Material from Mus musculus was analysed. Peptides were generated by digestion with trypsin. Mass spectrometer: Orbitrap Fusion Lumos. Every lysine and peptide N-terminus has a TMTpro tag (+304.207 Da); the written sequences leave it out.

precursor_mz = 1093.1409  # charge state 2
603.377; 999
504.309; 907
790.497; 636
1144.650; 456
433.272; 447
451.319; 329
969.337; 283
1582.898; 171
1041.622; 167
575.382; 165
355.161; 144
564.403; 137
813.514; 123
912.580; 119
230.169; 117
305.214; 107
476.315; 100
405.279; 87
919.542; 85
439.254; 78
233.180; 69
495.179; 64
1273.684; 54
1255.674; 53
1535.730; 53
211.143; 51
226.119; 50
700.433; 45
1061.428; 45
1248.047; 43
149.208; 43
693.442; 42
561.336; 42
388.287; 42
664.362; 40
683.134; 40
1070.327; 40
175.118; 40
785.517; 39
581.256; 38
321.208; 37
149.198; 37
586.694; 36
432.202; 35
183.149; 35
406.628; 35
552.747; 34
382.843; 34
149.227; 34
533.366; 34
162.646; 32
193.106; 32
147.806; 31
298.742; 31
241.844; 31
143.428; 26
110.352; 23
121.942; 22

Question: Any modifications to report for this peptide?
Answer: None to report.

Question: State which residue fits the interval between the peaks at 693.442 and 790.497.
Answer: Measured gap 97.055 versus residue mass 97.053: a match to proline (P).

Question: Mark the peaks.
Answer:
y_1	451.319
y_2	564.403
y_3	693.442
y_4	790.497
y_5	919.542
y_7	1144.650
y_8	1273.684
y_11	1582.898
b_1	433.272
b_2	504.309
b_3	603.377
b_4	700.433
b_5	813.514
b_6	912.580
b_7	1041.622
y_8-H2O	1255.674
a_1	405.279
a_2	476.315
a_3	575.382
a_5	785.517
internal-PI-CO	183.149
internal-PI	211.143
internal-PQ	226.119
internal-EPQ	355.161
internal-PIVE	439.254
internal-PQEPE	581.256
internal-PIVEPQ	664.362
tag ion	305.214

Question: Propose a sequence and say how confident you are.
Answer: QAVPIVEPQEPEIK - 99%

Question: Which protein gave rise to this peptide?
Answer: Transcription factor 20 (Tcf20, Q9EPQ8), residues 1628 to 1641.

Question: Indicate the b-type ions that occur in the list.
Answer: b1, b2, b3, b4, b5, b6 and b7.